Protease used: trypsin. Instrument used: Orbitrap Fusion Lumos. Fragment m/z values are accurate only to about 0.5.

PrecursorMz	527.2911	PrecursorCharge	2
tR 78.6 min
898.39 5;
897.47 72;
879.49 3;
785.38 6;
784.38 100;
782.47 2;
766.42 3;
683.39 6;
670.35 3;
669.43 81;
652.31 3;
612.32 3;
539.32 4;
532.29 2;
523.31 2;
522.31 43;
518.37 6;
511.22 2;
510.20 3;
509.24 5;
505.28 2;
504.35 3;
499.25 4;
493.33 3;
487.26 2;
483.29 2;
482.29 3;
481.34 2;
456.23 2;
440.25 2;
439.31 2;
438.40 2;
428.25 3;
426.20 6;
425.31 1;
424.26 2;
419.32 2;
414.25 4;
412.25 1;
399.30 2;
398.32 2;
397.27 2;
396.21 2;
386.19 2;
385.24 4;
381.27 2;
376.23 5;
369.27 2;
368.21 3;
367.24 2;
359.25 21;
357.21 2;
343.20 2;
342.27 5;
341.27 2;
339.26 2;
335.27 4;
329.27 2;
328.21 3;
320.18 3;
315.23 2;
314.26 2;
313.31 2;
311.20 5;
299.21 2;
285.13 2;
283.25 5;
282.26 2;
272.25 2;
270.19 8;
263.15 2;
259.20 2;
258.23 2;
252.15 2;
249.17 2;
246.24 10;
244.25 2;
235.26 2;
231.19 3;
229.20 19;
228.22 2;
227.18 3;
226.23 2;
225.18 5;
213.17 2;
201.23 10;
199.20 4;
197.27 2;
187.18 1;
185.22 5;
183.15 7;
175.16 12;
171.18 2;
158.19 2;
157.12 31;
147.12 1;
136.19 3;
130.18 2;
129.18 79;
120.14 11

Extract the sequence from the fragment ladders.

Converting the precursor at m/z 527.2911 (2+) to neutral mass gives 1052.568 Da.

From the C-terminus, the y series, with water plus one proton (19.018) as its origin:
y1 175.16: +156.14 = R
y2 246.24: +71.08 = A
y3 359.25: +113.01 = L/I
y4 522.31: +163.06 = Y
y5 669.43: +147.12 = F
y6 784.38: +114.95 = D
y7 897.47: +113.09 = L/I
Interval from the last y ion to the full peptide (MH+): 156.10 = possibly R, or G + V (order not shown)

b ladder, starting at 1.007 for a proton, read from the N-terminus:
b(n) 157.12: +156.11 = possibly R, or G + V (order not shown)
b(n) 270.19: +113.07 = L/I
b(n) 385.24: +115.05 = D

Together the steps give (156.11 Da)LDFYLAR, with each open stretch written as its mass. Any L could be I.

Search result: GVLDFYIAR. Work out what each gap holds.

GV weighs 156.090, for the gap of 156.11.
The whole peptide comes to 1052.565 Da, against 1052.568 measured.

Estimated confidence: firm
Fragment matches: 784.38 -> y(6), 669.43 -> y(5), 129.18 -> a(2), 897.47 -> y(7), 522.31 -> y(4), 157.12 -> b(2), 359.25 -> y(3), 229.20 -> y(2)-NH3, 175.16 -> y(1), 120.14 -> imm. F, 246.24 -> y(2), 270.19 -> b(3), 785.38 -> y(6) isotope, 342.27 -> y(3)-NH3, 898.39 -> y(7) isotope, 385.24 -> b(4), 670.35 -> y(5) isotope, 766.42 -> y(6)-H2O, 136.19 -> imm. Y, 652.31 -> y(5)-NH3, 341.27 -> y(3)-H2O, 523.31 -> y(4) isotope